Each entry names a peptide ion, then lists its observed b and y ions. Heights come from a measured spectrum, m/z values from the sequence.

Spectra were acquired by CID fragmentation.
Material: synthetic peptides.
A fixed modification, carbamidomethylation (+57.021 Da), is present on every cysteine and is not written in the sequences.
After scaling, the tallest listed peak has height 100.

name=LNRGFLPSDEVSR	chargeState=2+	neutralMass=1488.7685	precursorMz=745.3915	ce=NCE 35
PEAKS
(228.134; 1) [b2]
(262.151; 2) [y2]
(361.219; 16) [y3]
(384.235; 13) [b3]
(395.190; 1) [y7²⁺]
(441.257; 3) [b4]
(443.251; 1) [b8²⁺]
(490.262; 86) [y4]
(500.764; 4) [b9²⁺]
(525.267; 1) [y9²⁺]
(553.777; 2) [y10²⁺]
(565.285; 2) [b10²⁺]
(588.325; 9) [b5]
(605.289; 3) [y5]
(614.820; 3) [b11²⁺]
(631.828; 8) [y11²⁺]
(658.336; 2) [b12²⁺]
(688.849; 5) [y12²⁺]
(692.321; 6) [y6]
(701.409; 35) [b6]
(789.374; 55) [y7]
(798.462; 1) [b7]
(885.494; 5) [b8]
(902.458; 18) [y8]
(1000.521; 100) [b9]
(1049.526; 7) [y9]
(1106.548; 39) [y10]
(1129.564; 22) [b10]
(1228.632; 9) [b11]
(1315.664; 7) [b12]

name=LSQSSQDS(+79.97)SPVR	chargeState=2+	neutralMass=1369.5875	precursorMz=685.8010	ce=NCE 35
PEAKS
(201.123; 3) [b2]
(274.187; 5) [y2]
(329.182; 12) [b3]
(370.652; 5) [y6²⁺]
(371.240; 83) [y3]
(416.214; 14) [b4]
(434.682; 10) [y7²⁺]
(458.272; 54) [y4]
(478.198; 3) [y8²⁺]
(503.246; 18) [b5]
(521.714; 9) [y9²⁺]
(585.743; 92) [y10²⁺]
(625.271; 61) [y5]
(629.259; 45) [y11²⁺]
(631.305; 27) [b6]
(740.297; 36) [y6]
(746.332; 29) [b7]
(868.356; 16) [y7]
(913.330; 3) [b8]
(955.388; 79) [y8]
(1000.362; 6) [b9]
(1042.420; 100) [y9]
(1097.415; 3) [b10]
(1196.483; 13) [b11]
(1257.511; 1) [y11]

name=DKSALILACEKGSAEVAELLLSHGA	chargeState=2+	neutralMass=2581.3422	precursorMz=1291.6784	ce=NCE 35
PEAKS
(371.167; 9) [y4]
(402.198; 1) [b4]
(484.251; 14) [y5]
(515.282; 13) [b5]
(597.336; 15) [y6]
(605.327; 1) [y12²⁺]
(628.366; 27) [b6]
(643.842; 3) [b12²⁺]
(648.843; 2) [y13²⁺]
(677.354; 1) [y14²⁺]
(710.420; 23) [y7]
(741.451; 29) [b7]
(787.398; 4) [b15²⁺]
(805.923; 3) [y16²⁺]
(812.488; 39) [b8]
(836.932; 5) [b16²⁺]
(839.462; 20) [y8]
(872.451; 5) [b17²⁺]
(885.938; 4) [y17²⁺]
(910.499; 36) [y9]
(921.457; 8) [y18²⁺]
(936.972; 9) [b18²⁺]
(972.518; 18) [b9]
(977.999; 11) [y19²⁺]
(993.514; 13) [b19²⁺]
(1009.568; 25) [y10]
(1034.541; 17) [y20²⁺]
(1050.056; 24) [b20²⁺]
(1091.083; 15) [y21²⁺]
(1101.561; 38) [b10]
(1106.598; 26) [b21²⁺]
(1126.601; 22) [y22²⁺]
(1138.610; 29) [y11]
(1150.114; 27) [b22²⁺]
(1170.117; 32) [y23²⁺]
(1209.647; 91) [y12]
(1218.644; 85) [b23²⁺]
(1229.656; 78) [b11]
(1234.165; 76) [y24²⁺]
(1247.155; 93) [b24²⁺]
(1296.679; 4) [y13]
(1353.701; 100) [y14]
(1373.709; 14) [b13]
(1444.746; 24) [b14]
(1481.796; 47) [y15]
(1573.789; 23) [b15]
(1610.838; 25) [y16]
(1672.857; 35) [b16]
(1743.895; 18) [b17]
(1770.869; 56) [y17]
(1841.906; 59) [y18]
(1872.937; 22) [b18]
(1954.990; 55) [y19]
(1986.021; 18) [b19]

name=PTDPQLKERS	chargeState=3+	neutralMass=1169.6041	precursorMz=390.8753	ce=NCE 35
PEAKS
(199.108; 2) [b2]
(262.151; 1) [y2]
(314.135; 24) [b3]
(429.246; 100) [y7²⁺]
(486.759; 13) [y8²⁺]
(519.289; 3) [y4]
(537.283; 25) [y9²⁺]
(539.246; 1) [b5]
(632.373; 3) [y5]

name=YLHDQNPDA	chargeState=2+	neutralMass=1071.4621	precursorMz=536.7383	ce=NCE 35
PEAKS
(302.135; 27) [y3]
(386.175; 1) [b6²⁺]
(414.214; 2) [b3]
(416.178; 3) [y4]
(434.701; 6) [b7²⁺]
(492.215; 100) [b8²⁺]
(529.241; 2) [b4]
(657.299; 5) [b5]
(659.263; 1) [y6]
(771.342; 47) [b6]
(796.322; 2) [y7]

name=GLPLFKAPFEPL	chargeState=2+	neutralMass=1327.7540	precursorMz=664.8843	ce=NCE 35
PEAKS
(229.155; 8) [y2]
(381.250; 1) [b4]
(486.289; 2) [b9²⁺]
(528.318; 6) [b5]
(579.832; 100) [y10²⁺]
(599.337; 2) [b11²⁺]
(602.318; 6) [y5]
(636.374; 2) [y11²⁺]
(656.413; 3) [b6]
(673.356; 4) [y6]
(727.450; 5) [b7]
(801.451; 5) [y7]
(948.519; 7) [y8]
(971.571; 1) [b9]
(1100.614; 16) [b10]
(1158.656; 1) [y10]